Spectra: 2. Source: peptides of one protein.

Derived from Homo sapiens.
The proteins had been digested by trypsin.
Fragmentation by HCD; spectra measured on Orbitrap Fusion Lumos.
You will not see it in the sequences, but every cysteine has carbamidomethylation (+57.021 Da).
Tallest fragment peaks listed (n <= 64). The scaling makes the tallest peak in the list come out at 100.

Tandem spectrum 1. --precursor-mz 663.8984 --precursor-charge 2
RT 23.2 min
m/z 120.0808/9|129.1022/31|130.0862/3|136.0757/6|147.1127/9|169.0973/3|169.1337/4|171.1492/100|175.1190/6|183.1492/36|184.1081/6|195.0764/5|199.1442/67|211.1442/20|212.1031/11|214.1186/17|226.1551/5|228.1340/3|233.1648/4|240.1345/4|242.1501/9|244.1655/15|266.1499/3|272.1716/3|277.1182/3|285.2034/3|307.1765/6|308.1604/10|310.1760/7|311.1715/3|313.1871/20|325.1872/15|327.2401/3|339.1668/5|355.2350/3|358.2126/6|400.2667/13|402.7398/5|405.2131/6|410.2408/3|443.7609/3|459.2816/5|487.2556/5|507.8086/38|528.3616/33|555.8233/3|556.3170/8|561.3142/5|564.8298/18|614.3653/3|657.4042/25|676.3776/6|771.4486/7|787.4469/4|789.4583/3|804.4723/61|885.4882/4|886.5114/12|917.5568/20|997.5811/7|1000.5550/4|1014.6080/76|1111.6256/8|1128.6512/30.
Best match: VVNPLFEKRPK
Reliability: very high
Next best: nothing close
Fragment ions: 120.0808: F immonium | 129.1022: y1-H2O | 130.0862: y1-NH3 | 147.1127: y1 | 171.1492: a2 | 183.1492: int. PL-CO | 184.1081: int. NP-CO | 199.1442: b2 | 211.1442: int. PL | 212.1031: int. NP | 214.1186: int. VN | 226.1551: y2-H2O | 244.1655: y2 | 277.1182: int. FE | 285.2034: int. KR | 311.1715: int. VNP | 313.1871: b3 | 325.1872: int. NPL | 358.2126: int. PLF | 400.2667: y3 | 402.7398: y6++ | 405.2131: int. FEK | 410.2408: b4 | 459.2816: y7++ | 487.2556: int. PLFE | 507.8086: y8++ | 528.3616: y4 | 555.8233: y9-H2O++ | 556.3170: y9-NH3++ | 561.3142: int. FEKR | 564.8298: y9++ | 614.3653: y10++ | 657.4042: y5 | 771.4486: int. PLFEKR | 787.4469: y6-NH3 | 804.4723: y6 | 917.5568: y7 | 997.5811: y8-NH3 | 1014.6080: y8 | 1111.6256: y9-NH3 | 1128.6512: y9

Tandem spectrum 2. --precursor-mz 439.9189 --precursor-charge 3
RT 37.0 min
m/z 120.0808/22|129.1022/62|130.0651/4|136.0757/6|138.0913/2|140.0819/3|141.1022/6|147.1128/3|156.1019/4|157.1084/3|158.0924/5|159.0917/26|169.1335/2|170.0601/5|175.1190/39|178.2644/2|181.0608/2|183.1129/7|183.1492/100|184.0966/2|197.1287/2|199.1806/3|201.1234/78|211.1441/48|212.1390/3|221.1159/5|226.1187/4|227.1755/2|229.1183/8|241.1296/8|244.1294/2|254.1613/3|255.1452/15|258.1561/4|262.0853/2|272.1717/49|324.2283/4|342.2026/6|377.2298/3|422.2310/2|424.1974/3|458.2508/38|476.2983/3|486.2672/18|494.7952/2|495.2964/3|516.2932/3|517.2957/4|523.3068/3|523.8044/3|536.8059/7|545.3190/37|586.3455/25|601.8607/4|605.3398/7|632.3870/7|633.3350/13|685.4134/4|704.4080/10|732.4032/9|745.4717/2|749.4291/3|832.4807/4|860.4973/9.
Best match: DLTRFVKWPR
Reliability: very high
Next best: nothing close
Fragment ions: 120.0808: F immonium | 157.1084: y1-H2O | 158.0924: y1-NH3 | 159.0917: W immonium | 175.1190: y1 | 201.1234: a2 | 221.1159: y3-NH3++ | 229.1183: b2 | 254.1613: y2-H2O | 255.1452: y2-NH3 | 258.1561: int. TR | 272.1717: y2 | 458.2508: y3 | 486.2672: b4 | 494.7952: y7++ | 536.8059: y8-NH3++ | 545.3190: y8++ | 586.3455: y4 | 601.8607: y9++ | 605.3398: a5 | 633.3350: b5 | 685.4134: y5 | 704.4080: a6 | 732.4032: b6 | 832.4807: y6 | 860.4973: b7

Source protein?
Large ribosomal subunit protein eL8 (RPL7A, P62424).

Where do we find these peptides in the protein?
VVNPLFEKRPK (27-37), DLTRFVKWPR (50-59).

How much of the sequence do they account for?
21 of 266 residues, which is 8%.